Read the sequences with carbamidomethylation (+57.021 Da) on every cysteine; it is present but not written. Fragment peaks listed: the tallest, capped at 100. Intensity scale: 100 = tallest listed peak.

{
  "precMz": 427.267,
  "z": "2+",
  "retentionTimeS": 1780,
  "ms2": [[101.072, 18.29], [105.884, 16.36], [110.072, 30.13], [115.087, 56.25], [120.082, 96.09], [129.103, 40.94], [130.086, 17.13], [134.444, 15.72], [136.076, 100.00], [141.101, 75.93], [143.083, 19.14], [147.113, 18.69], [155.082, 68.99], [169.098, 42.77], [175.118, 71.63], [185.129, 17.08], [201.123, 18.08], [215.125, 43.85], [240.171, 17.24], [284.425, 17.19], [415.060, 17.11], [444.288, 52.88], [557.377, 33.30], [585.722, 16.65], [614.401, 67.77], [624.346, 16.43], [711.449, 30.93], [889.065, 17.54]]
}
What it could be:
- AAPGLGLVR 99%
PTMs: none; Monoisotopic mass: 852.5181 Da; Intensity explained: 31%; Bond coverage: 5 of 8; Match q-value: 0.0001; Protein match: Thiamine-phosphate synthase (thiE, P9WG75); Location: 153-161
Fragment matches: 115.087 = a2 | 143.083 = b2 | 175.118 = y1 | 444.288 = y4 | 557.377 = y5 | 614.401 = y6 | 711.449 = y7

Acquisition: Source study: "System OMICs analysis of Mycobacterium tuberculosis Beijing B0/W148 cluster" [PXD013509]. Biological source: Mycobacterium tuberculosis. Sample conditions: material: cells; medium: Middlebrook 7H9 with OADC; extract: whole-cell lysate, in-gel trypsin digest. Peptides were generated by digestion with trypsin. Analysis was carried out on Q Exactive.